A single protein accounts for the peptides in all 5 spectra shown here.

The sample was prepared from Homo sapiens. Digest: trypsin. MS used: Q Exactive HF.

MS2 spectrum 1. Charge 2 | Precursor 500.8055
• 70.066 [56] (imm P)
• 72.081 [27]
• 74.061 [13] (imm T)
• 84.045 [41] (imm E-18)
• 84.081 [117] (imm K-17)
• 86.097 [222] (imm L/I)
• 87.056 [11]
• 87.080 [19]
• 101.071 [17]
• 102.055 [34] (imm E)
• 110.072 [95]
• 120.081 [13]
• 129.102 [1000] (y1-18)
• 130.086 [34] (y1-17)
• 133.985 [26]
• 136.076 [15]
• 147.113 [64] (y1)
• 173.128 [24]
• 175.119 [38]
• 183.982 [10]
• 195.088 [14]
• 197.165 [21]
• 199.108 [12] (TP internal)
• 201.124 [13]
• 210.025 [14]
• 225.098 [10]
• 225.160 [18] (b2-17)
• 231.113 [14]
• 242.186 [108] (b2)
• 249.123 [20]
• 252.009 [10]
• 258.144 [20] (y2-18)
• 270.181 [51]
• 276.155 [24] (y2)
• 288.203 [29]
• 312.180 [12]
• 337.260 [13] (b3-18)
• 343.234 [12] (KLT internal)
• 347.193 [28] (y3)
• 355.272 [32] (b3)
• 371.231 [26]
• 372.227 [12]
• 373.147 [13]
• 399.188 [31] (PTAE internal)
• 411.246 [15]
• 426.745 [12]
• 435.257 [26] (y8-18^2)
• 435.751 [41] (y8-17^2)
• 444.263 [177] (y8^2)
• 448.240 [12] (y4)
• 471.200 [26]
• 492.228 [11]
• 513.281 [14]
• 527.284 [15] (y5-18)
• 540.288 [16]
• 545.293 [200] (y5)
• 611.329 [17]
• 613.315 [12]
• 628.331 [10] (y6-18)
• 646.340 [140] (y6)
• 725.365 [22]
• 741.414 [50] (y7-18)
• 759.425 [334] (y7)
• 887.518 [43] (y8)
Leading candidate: IKLTPTAEK (confidence 99%)

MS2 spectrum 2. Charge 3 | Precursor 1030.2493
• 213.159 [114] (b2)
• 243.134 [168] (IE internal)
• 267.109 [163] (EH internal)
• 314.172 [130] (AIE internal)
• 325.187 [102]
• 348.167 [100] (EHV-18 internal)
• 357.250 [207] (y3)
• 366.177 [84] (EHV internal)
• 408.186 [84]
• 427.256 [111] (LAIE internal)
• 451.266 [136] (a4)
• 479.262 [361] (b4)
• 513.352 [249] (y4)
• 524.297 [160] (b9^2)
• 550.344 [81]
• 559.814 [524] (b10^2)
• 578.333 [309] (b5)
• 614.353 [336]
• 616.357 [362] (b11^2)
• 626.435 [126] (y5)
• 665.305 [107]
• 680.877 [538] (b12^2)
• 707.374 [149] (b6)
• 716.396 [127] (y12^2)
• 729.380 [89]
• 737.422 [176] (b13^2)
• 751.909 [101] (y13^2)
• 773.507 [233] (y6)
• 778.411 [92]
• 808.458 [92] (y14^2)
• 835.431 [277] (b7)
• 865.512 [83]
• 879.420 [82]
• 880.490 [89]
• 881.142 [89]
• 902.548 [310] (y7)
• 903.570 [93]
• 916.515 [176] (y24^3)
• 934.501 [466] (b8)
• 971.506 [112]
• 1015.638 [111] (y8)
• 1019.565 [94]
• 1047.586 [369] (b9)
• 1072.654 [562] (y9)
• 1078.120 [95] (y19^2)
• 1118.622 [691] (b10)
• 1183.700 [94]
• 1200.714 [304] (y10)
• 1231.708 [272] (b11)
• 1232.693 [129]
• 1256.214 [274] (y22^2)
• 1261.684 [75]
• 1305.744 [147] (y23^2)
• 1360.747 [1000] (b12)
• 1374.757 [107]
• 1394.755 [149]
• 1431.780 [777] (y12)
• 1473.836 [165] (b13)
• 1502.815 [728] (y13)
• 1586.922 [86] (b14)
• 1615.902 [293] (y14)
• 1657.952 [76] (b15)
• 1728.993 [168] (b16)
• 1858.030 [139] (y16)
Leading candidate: VIEHVEQVLAIELLAAC[+57.0215]QGIEFLRPLK (confidence 99%)

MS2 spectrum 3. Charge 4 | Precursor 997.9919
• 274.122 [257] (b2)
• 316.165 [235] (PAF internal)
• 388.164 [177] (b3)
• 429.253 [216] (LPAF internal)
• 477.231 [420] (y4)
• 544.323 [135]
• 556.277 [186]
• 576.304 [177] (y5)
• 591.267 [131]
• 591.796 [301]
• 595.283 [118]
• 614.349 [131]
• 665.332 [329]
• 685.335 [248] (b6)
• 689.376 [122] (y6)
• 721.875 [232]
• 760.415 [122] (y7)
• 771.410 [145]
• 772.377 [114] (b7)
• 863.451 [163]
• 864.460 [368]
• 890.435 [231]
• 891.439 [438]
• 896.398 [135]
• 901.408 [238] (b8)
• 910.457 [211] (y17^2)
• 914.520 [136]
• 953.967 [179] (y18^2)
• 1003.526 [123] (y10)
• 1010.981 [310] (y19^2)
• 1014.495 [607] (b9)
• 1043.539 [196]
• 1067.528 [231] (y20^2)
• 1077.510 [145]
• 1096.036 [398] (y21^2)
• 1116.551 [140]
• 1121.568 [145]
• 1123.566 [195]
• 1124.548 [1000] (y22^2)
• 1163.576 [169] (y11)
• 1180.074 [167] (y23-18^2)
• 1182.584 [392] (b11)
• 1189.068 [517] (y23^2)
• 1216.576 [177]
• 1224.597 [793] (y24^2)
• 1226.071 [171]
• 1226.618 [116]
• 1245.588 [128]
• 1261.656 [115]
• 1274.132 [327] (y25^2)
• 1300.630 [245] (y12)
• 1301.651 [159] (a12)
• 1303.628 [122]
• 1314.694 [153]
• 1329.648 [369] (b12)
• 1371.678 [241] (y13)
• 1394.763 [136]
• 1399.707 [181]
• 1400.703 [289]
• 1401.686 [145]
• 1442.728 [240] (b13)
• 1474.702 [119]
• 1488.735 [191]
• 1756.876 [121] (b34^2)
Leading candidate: LC[+57.0215]NPSLSELPAFLVAEGGLNSGFMIAHC[+57.0215]TAAALVSENK (confidence 99%)

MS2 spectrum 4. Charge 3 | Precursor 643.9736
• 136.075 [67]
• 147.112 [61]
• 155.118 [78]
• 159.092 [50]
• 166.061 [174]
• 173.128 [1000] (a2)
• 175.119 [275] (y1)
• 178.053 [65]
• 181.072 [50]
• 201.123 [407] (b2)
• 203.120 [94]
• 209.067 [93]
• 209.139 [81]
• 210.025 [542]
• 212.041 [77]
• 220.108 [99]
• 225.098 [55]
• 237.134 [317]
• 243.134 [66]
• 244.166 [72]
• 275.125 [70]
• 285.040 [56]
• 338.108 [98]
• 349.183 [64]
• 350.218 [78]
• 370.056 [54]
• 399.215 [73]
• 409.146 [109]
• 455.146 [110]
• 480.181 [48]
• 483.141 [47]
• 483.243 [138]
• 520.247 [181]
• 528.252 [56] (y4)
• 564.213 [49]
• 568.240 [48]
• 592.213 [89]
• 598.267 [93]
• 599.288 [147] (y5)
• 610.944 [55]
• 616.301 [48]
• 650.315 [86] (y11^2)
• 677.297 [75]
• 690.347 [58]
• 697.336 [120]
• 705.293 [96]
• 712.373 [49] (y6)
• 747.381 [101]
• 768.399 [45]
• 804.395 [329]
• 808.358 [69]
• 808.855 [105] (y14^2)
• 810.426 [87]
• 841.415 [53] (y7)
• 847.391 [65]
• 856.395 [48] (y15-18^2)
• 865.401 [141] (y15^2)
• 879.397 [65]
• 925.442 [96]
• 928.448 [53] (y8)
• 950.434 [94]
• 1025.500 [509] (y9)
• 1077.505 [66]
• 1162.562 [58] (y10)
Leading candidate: SLLDSDHHPSEIAESHR (confidence 99%)

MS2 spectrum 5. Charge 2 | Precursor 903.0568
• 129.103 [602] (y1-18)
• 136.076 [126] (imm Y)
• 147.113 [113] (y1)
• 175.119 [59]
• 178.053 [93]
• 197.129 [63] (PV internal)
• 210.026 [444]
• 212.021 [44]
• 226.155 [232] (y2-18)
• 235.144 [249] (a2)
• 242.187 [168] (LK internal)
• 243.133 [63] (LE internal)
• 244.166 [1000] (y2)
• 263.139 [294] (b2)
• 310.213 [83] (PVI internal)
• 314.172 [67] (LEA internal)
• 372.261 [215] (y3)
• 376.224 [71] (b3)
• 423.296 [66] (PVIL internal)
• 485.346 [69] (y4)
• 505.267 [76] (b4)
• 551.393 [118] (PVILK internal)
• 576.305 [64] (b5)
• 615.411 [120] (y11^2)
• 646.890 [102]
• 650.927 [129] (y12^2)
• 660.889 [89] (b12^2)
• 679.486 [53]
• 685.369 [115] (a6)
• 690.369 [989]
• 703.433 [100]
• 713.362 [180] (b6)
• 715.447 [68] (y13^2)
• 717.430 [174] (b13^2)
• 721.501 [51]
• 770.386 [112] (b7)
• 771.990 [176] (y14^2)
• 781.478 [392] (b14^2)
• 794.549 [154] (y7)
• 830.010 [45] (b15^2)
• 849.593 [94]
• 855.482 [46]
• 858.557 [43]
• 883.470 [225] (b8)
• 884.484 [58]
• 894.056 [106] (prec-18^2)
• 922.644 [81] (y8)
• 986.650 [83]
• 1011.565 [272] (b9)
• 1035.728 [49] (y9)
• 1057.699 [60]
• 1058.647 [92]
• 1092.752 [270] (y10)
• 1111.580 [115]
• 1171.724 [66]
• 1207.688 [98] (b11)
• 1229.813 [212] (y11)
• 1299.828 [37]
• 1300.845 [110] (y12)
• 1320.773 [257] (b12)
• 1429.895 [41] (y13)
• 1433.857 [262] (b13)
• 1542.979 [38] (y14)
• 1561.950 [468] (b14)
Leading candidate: YVLEAHGLKPVILKPK (confidence 99%)

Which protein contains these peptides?
Histidine ammonia-lyase (HAL, P42357).

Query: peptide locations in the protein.
IKLTPTAEK (136-144), YVLEAHGLKPVILKPK (285-300), SLLDSDHHPSEIAESHR (370-386), LCNPSLSELPAFLVAEGGLNSGFMIAHCTAAALVSENK (474-511), VIEHVEQVLAIELLAACQGIEFLRPLK (545-571).

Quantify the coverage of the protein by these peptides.
In residues: 107 of 657, or 16%.